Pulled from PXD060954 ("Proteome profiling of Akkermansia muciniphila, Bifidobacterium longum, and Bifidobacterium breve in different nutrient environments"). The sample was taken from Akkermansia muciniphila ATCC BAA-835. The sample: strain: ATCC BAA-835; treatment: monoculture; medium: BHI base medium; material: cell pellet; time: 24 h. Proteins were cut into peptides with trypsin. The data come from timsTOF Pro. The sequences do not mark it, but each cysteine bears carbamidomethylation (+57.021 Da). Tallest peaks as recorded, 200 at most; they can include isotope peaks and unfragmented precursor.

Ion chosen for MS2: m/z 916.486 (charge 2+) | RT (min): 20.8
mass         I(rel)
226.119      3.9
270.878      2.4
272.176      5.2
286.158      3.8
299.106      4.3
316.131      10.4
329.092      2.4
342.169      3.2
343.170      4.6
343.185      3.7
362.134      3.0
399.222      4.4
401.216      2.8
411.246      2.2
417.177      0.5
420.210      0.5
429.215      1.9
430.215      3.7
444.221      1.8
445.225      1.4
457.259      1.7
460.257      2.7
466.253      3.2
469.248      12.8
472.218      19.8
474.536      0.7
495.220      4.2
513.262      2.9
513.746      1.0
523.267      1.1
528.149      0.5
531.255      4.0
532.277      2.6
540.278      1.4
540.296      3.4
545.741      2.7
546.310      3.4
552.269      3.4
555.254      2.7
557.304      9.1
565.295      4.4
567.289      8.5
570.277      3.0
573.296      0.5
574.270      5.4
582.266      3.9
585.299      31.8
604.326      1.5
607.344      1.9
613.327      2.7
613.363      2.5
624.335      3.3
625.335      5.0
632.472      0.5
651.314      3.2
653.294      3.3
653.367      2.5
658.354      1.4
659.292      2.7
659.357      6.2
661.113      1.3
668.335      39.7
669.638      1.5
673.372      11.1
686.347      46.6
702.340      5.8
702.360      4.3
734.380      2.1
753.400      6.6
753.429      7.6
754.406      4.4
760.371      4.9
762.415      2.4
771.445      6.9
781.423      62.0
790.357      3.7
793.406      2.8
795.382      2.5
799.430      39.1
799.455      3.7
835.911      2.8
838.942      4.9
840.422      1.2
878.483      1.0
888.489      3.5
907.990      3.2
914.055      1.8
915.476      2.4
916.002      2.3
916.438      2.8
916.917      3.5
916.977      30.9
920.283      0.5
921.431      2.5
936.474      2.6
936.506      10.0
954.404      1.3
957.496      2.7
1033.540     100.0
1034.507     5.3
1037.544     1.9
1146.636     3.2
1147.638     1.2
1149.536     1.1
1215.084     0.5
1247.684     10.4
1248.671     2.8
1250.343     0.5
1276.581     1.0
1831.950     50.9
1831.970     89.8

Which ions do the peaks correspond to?
  469.248 y4
  540.296 y5 +A
  653.367 y6 +L
  936.474 y9 +PDA
  1033.540 y10 +P
  1146.636 y11 +L
  1247.684 y12 +T
  624.335 y12^2+
  343.170 b3 +GVW
  472.218 b4 +E
  585.299 b5 +I
  686.347 b6 +T
  799.430 b7 +L
  523.267 y5-NH3
  565.295 y11-NH3^2+
  567.289 b5-H2O
  668.335 b6-H2O
  781.423 b7-H2O
  878.483 b8-H2O
  444.221 a4
  557.304 a5
  658.354 a6
  907.990 parent-NH3^2+
  1831.950 parent
  1147.638 y11 iso1

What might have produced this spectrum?
GVWEITLPPDALAHGQK [almost certain, 99%]

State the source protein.
1,4-alpha-glucan branching enzyme (Amuc_1751, B2UML3), residues 99 to 115.

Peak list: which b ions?
b3, b4, b5, b6 and b7.

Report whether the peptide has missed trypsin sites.
No missed sites.